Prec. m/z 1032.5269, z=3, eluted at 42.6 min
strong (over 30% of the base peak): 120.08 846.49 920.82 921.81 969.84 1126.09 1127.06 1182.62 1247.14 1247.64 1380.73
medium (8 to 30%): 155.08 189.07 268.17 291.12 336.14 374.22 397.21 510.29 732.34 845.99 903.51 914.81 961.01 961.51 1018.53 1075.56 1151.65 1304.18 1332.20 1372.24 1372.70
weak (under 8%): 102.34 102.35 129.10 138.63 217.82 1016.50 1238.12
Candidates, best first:
  GMFPGLELTNDDDGINVRPLPLLEDAQR (99%)
Modified residues: none | Elemental formula: C134H215N37O45S | Mass error: +6.3 ppm | Intensity explained: 80% | Source protein: Lantibiotic protection ABC super ATP binding cassette transporter (DEACI_0115, A0A8S0W648) | Protein positions: 59-86 | Taxon: Acididesulfobacillus acetoxydans | Observed mass: 3094.559 Da
Labelled peaks: 374.22 is y3 +AQR; 1151.65 is y10; 845.99 is y15++; 903.51 is y16++ +D; 961.01 is y17++ +D; 1018.53 is y18++ +D; 1075.56 is y19++ +N; 1126.09 is y20++ +T; 1182.62 is y21++ +L; 1247.14 is y22++ +E; 1332.20 is y24++ +GL; 1380.73 is y25++ +P; 920.82 is y25+++; 969.84 is y26+++ +F; 189.07 is b2 +GM; 336.14 is b3 +F; 732.34 is b7; 1304.18 is b24++; 155.08 is PG internal; 268.17 is PGL internal; 397.21 is PGLE internal; 120.08 is immonium F; 846.49 is y15++ iso1; 961.51 is y17++ iso1; 1247.64 is y22++ iso1

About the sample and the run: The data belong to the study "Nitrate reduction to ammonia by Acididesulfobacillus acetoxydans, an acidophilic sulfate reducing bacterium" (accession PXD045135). Species of origin: Acididesulfobacillus acetoxydans. Sample conditions: strain: DSM 29876; material: cells; medium: anoxic basal medium with glycerol and yeast extract; time: mid-exponential phase; treatment: nitrate as electron acceptor (20 mM nitrate). The proteins had been digested by trypsin. Fragment spectra were generated by HCD and measured on Orbitrap Exploris 480.